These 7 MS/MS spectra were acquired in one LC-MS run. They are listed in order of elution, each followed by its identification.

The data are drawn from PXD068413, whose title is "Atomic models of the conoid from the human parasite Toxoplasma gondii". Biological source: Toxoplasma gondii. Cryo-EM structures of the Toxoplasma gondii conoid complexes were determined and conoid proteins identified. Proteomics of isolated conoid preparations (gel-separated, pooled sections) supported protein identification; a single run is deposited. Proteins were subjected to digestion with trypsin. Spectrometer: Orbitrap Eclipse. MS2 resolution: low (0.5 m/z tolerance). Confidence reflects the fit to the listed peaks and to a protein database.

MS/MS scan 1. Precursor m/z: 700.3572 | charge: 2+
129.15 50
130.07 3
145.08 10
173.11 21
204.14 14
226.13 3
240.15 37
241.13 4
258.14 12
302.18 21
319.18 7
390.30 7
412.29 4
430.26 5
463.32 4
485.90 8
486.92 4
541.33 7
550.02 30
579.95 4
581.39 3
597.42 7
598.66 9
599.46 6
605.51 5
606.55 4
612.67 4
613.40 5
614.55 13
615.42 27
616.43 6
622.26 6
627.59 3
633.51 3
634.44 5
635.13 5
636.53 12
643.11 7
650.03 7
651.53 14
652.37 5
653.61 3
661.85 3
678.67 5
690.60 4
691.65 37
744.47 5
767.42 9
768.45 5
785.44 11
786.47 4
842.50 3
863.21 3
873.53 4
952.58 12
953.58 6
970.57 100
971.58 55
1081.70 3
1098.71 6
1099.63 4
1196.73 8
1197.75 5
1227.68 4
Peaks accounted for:
129.15: y(1)-H2O+
145.08: a(2)+
173.11: b(2)+
204.14: y(2)+
302.18: b(3)+
319.18: y(3)+
390.30: y(4)+
412.29: b(4)-H2O+
430.26: b(4)+
485.90: y(9)++
550.02: y(10)++
597.42: y(6)-H2O+
614.55: y(11)++
615.42: y(6)+
616.43: y(6)+ M+1
650.03: y(12)++
691.65: precursor-H2O++
744.47: y(7)+
767.42: b(7)-H2O+
785.44: b(7)+
786.47: b(7)+ M+1
873.53: y(8)+
952.58: y(9)-H2O+
970.57: y(9)+
971.58: y(9)+ M+1
1098.71: y(10)+
1099.63: y(10)+ M+1
1196.73: b(11)+
1197.75: b(11)+ M+1
1227.68: y(11)+
Best match: TAEKPEEPKADGK - 99%

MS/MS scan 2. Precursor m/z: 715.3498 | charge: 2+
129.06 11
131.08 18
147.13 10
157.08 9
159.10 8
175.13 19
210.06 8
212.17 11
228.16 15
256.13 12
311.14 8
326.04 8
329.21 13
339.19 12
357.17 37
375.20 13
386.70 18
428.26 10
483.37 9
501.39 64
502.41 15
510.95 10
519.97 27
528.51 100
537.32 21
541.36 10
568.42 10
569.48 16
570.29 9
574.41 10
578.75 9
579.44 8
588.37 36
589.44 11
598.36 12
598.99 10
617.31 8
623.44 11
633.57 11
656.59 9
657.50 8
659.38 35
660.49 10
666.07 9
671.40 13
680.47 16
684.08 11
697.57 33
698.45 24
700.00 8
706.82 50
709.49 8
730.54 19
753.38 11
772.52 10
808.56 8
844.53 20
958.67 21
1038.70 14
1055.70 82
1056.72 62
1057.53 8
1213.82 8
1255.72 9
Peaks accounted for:
147.13: y(1)+
256.13: b(3)-H2O+
357.17: b(4)-H2O+
375.20: b(4)+
483.37: y(5)-H2O+
501.39: y(5)+
502.41: y(5)+ M+1
528.51: y(11)++
568.42: b(6)-H2O+
588.37: y(6)+
589.44: y(6)+ M+1
659.38: y(7)+
660.49: y(7)+ M+1
706.82: precursor-H2O++
730.54: y(8)+
753.38: b(8)-H2O+
844.53: y(9)+
958.67: y(10)+
1055.70: y(11)+
1056.72: y(11)+ M+1
1213.82: y(13)+
Best match: ESGTPNNAASPGSLK - 99%

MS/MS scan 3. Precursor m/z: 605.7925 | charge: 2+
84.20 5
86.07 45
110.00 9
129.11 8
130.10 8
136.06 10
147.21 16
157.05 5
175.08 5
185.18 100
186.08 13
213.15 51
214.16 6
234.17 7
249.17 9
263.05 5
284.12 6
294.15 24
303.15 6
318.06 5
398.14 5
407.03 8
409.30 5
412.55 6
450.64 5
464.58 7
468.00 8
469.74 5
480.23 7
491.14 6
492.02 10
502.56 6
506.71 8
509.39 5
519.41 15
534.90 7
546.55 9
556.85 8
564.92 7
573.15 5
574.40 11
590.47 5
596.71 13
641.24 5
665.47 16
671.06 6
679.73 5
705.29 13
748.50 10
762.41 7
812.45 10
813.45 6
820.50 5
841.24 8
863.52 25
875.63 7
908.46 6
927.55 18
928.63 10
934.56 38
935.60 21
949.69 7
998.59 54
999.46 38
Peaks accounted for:
86.07: L/I immonium
129.11: y(1)-H2O+
130.10: y(1)-NH3+
147.21: y(1)+
185.18: a(2)+
213.15: b(2)+
284.12: b(3)+
294.15: y(2)+
407.03: y(7)++
409.30: y(3)+
480.23: y(4)+
546.55: b(5)+
590.47: y(5)-H2O+
596.71: precursor-H2O++
665.47: y(6)+
812.45: y(7)+
813.45: y(7)+ M+1
927.55: y(8)+
928.63: y(8)+ M+1
998.59: y(9)+
999.46: y(9)+ M+1
Best match: VLADM[Oxidation]GQADFK - 99%

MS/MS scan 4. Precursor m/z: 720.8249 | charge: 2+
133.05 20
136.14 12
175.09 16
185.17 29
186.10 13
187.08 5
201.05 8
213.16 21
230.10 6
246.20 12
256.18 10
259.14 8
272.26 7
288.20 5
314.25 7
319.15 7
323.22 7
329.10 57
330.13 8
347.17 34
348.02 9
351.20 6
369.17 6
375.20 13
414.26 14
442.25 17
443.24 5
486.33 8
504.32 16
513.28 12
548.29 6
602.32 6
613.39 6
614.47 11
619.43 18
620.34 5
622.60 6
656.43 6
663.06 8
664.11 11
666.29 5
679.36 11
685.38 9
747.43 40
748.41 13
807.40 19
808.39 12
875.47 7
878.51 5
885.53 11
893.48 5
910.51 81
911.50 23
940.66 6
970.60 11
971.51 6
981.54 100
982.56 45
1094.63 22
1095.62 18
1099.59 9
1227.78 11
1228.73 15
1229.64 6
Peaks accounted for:
136.14: Y immonium
175.09: y(1)+
288.20: y(2)+
319.15: a(3)+
329.10: b(3)-H2O+
347.17: b(3)+
375.20: y(3)+
442.25: b(4)-H2O+
486.33: y(4)-H2O+
504.32: y(4)+
513.28: b(5)-H2O+
602.32: y(5)-NH3+
619.43: y(5)+
620.34: y(5)+ M+1
656.43: y(11)++
666.29: a(6)+
747.43: y(6)+
748.41: y(6)+ M+1
893.48: y(7)-NH3+
910.51: y(7)+
911.50: y(7)+ M+1
981.54: y(8)+
982.56: y(8)+ M+1
1094.63: y(9)+
1095.62: y(9)+ M+1
Best match: EGC[Carbamidomethyl]IAYQDESIR - 99%

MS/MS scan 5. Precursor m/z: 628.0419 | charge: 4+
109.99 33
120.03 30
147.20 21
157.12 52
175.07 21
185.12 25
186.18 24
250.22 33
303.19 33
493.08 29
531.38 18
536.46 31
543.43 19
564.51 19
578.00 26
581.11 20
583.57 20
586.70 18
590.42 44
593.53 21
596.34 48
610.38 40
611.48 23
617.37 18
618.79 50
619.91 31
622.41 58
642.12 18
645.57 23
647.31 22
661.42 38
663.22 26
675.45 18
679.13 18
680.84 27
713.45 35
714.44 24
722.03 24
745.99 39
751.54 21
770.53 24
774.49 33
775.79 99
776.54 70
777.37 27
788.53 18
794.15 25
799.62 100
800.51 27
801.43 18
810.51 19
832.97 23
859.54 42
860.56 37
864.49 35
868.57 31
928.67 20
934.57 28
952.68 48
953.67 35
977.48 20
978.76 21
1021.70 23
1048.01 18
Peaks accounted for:
109.99: H immonium
157.12: a(2)+ or y(1)-H2O+
175.07: y(1)+
185.12: b(2)+
303.19: y(3)+
536.46: y(10)++
590.42: y(6)+
618.79: b(11)++
661.42: y(7)+
745.99: y(14)++
774.49: y(8)+
775.79: y(21)+++
788.53: b(14)++
799.62: y(22)+++
859.54: y(16)++
868.57: b(15)++
934.57: y(9)+
952.68: y(17)++
Best match: LAGQVHWVQC[Carbamidomethyl]GSDHC[Carbamidomethyl]LAATDAGR - 99%

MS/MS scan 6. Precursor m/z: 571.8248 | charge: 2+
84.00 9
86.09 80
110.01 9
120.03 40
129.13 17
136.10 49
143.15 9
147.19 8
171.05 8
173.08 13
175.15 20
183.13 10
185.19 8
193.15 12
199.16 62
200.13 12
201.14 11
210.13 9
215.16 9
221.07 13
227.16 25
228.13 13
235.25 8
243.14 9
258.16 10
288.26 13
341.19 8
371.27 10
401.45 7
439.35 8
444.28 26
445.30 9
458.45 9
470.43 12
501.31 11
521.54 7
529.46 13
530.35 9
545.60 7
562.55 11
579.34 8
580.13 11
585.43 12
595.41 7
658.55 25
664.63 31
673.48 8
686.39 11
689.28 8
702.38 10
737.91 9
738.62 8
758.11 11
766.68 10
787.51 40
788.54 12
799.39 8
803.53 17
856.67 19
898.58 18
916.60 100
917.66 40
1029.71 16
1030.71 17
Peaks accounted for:
175.15: y(1)+
199.16: a(2)+
227.16: b(2)+
288.26: y(2)+
401.45: y(3)+
529.46: y(4)+
658.55: y(5)+
787.51: y(6)+
788.54: y(6)+ M+1
898.58: y(7)-H2O+
916.60: y(7)+
917.66: y(7)+ M+1
1029.71: y(8)+
Best match: LLEEEQLLR - 99%

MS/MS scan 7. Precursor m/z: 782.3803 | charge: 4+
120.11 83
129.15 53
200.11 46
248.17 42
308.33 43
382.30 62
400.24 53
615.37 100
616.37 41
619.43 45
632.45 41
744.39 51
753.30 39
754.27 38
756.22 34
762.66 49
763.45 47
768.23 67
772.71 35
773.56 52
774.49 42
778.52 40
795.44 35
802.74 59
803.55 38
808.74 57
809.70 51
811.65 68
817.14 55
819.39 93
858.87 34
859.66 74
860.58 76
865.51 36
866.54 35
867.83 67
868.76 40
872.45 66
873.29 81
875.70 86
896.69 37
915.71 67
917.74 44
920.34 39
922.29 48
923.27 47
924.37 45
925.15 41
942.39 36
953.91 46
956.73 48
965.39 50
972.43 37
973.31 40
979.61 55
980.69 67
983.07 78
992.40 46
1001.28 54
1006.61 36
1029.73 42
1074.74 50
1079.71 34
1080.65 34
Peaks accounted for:
120.11: F immonium
129.15: y(1)-H2O+
248.17: y(2)+
808.74: b(16)++
865.51: y(8)+ or y(16)++
872.45: b(17)++
922.29: b(18)++
965.39: b(19)++
979.61: y(9)+
1001.28: b(20)++
1074.74: b(21)++
Best match: FKQDAAAAAEAADHFAQVSAFNAM[Oxidation]QSALTK - 90%